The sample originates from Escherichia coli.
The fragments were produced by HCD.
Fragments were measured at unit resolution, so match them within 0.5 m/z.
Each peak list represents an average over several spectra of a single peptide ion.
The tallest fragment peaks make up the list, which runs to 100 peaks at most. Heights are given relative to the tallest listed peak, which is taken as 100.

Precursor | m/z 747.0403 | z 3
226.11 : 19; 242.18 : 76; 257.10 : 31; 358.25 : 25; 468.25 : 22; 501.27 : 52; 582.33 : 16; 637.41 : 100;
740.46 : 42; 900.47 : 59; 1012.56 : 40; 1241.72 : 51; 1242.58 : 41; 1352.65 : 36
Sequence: LQMQQLQQNN[+0.9840]IVYFDLDK, 65% / LQMQQLQQN[+0.9840]NIVYFDLDK, 25%
The doubt is over which residue is modified.
From protein: Peptidoglycan-associated lipoprotein (pal, P0A912)
Location: 60-77
Species: Escherichia coli
Assigned peaks, assuming the first:
637.41 → y_5
242.18 → b_2
501.27 → b_4
1241.72 → y_10
1242.58 → y_10 iso1
1012.56 → y_8
1352.65 → y_11-NH3
358.25 → y_3-NH3